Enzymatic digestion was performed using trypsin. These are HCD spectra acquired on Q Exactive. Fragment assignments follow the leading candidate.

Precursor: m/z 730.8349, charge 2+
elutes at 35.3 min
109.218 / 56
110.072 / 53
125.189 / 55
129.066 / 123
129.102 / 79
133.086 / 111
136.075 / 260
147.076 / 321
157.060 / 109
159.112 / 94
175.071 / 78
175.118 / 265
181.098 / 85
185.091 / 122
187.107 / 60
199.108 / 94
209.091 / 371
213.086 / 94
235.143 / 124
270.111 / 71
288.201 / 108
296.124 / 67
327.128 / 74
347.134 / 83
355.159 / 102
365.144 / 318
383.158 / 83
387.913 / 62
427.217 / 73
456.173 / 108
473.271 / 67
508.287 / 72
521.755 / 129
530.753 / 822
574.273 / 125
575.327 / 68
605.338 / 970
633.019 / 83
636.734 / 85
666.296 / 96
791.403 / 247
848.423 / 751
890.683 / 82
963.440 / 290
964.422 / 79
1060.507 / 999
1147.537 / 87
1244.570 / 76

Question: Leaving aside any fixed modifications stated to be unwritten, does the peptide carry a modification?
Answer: No modifications to list.

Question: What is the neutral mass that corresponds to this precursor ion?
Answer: In daltons, 1459.655, from (m/z − 1.00728) × 2.

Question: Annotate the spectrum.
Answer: y1 = 175.118, y2 = 288.201, y4 = 508.287, y5 = 605.338, y7 = 791.403, y8 = 848.423, y9 = 963.440, y10 = 1060.507, y10 2+ = 530.753, y11 = 1147.537, y11 2+ = 574.273, y10-H2O 2+ = 521.755, b2-H2O = 209.091, b3-H2O = 296.124, b4-H2O = 383.158, a2 = 199.108, int SS-CO = 147.076, int SS-H2O = 157.060, int SS = 175.071, int PS = 185.091, int PD = 213.086, int PDGG = 327.128, int PDGGE = 456.173, imm. Y = 136.075

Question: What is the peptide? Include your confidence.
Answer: EPSSPDGGEPGYIR
Confidence: 0.99

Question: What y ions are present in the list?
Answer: y1, y2, y4, y5, y7, y8, y9, y10 and y11.